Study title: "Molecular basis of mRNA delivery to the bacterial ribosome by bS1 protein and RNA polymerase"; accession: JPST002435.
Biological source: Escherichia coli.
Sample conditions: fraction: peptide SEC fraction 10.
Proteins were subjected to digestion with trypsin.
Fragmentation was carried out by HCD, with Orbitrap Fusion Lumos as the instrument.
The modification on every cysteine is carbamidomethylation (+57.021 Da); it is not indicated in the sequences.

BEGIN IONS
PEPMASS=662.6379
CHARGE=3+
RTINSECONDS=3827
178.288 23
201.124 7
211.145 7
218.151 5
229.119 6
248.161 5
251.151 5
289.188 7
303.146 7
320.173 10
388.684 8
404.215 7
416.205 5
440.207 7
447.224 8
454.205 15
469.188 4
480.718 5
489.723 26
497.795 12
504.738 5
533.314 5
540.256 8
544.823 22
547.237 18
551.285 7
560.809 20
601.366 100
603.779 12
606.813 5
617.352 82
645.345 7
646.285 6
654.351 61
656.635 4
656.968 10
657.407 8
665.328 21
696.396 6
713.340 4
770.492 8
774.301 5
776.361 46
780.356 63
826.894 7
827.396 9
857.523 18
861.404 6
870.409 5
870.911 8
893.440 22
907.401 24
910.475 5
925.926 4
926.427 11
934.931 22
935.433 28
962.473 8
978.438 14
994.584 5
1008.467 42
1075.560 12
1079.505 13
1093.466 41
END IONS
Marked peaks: {"y2+": 218.15, "y3+": 289.19, "y4+": 404.22, "y5+": 551.29, "y6+": 665.33, "y7+": 780.36, "y8+": 893.44, "y8++": 447.22, "y9+": 1008.47, "y9++": 504.74, "y10+": 1079.51, "y10++": 540.26, "b2+": 320.17, "b6+": 776.36, "b6++": 388.68, "b7+": 907.40, "b7++": 454.21, "b8+": 978.44, "b8++": 489.72, "b9+": 1093.47, "b9++": 547.24, "b10++": 603.78, "y2-NH3+": 201.12, "b2-NH3+": 303.15, "b8-H2O++": 480.72, "parent-H2O+++": 656.64, "parent-NH3+++": 656.97, "internal DL": 229.12}
Hits:
1) YRPE(me)TDMADLDNFDAAK	60%
2) YRPETD(me)MADLDNFDAAK	25%
3) none of these	15%
The peaks do not settle the modification site.
Protein: Lysine--tRNA ligase, heat inducible (lysU, P0A8N6)
Location: 336-352
Taxon: Escherichia coli
Neutral mass: 1984.892 Da